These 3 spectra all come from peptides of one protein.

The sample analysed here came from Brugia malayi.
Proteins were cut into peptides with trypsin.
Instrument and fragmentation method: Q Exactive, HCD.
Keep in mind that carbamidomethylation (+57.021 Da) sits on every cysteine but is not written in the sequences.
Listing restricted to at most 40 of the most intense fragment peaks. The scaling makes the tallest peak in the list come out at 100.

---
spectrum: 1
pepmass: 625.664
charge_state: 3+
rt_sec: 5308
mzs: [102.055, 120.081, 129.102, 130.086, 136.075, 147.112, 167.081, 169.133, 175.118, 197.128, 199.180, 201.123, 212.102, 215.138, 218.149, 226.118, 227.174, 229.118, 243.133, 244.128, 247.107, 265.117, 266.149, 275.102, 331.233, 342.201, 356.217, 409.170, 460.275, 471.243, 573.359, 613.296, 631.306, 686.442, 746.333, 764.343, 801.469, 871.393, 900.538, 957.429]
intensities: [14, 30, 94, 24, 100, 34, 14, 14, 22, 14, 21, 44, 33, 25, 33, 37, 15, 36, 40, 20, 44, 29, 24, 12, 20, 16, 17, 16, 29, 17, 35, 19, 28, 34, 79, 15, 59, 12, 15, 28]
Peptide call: EYDKLDPNVDLIELAK
Reliability: 0.99
Not ruled out: none close
Annotated peaks:
102.055 a1
129.102 y1-H2O
130.086 y1-NH3
136.075 Imm-Y
147.112 y1
199.180 int LI-CO
201.123 y2-NH3
212.102 int PN
215.138 int IE-CO
218.149 y2
227.174 int LI
229.118 int LD
243.133 int IE
244.128 int DK
265.117 a2
275.102 b2-H2O
331.233 y3
342.201 int DLI
356.217 int LIE
460.275 y4
471.243 int DLIE
573.359 y5
631.306 b5-H2O
686.442 y6
746.333 b6-H2O
764.343 b6
801.469 y7
900.538 y8
957.429 b8-H2O

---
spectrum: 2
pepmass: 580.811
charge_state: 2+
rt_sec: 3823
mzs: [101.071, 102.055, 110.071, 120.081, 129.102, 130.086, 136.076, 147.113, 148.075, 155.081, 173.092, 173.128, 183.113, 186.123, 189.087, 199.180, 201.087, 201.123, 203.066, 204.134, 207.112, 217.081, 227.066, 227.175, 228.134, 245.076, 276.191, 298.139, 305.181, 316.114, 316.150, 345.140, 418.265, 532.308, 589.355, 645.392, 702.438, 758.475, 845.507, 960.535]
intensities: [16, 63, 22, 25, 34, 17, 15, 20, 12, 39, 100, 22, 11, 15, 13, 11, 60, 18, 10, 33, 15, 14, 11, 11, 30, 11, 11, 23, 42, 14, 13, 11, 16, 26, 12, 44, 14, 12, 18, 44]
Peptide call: AEDSLLNLTGK
Reliability: 0.99
Not ruled out: none close
Annotated peaks:
102.055 Imm-E
129.102 y1-H2O
130.086 y1-NH3
147.113 y1
173.092 a2
173.128 int SL-CO
183.113 int SL-H2O
186.123 y2-H2O
199.180 int LL-CO
201.087 b2
201.123 int SL
203.066 int DS
204.134 y2
217.081 int ED-CO
227.066 int ED-H2O
227.175 int LL
228.134 int LN
245.076 int ED
298.139 int DSL-H2O
305.181 y3
316.114 b3
316.150 int DSL
418.265 y4
532.308 y5
645.392 y6
758.475 y7
845.507 y8
960.535 y9

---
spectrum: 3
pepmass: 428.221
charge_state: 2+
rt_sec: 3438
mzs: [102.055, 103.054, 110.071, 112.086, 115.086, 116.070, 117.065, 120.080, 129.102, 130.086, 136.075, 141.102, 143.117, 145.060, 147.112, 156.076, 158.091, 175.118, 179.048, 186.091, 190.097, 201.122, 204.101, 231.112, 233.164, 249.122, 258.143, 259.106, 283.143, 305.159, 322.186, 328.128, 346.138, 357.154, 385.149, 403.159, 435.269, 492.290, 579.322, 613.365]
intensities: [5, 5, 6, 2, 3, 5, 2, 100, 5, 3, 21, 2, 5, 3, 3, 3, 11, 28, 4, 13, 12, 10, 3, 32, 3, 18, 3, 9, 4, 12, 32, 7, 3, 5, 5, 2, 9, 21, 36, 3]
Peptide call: EFSGIFR
Reliability: 0.99
Not ruled out: none close
Annotated peaks:
102.055 a1
112.086 Imm-R-NH3
117.065 int SG-CO
120.080 Imm-F
145.060 int SG
158.091 y1-NH3
175.118 y1
249.122 a2
258.143 int SGI
259.106 b2-H2O
305.159 y2-NH3
322.186 y2
346.138 b3-H2O
403.159 b4-H2O
435.269 y3
492.290 y4
579.322 y5

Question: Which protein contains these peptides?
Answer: Vesicle-fusing ATPase (Bma-nsf-1, A0A0K0IYW6).

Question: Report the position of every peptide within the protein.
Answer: AEDSLLNLTGK (195-205), EFSGIFR (233-239), EYDKLDPNVDLIELAK (423-438).

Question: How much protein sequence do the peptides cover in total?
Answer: 34 of the 750 residues, or 5%.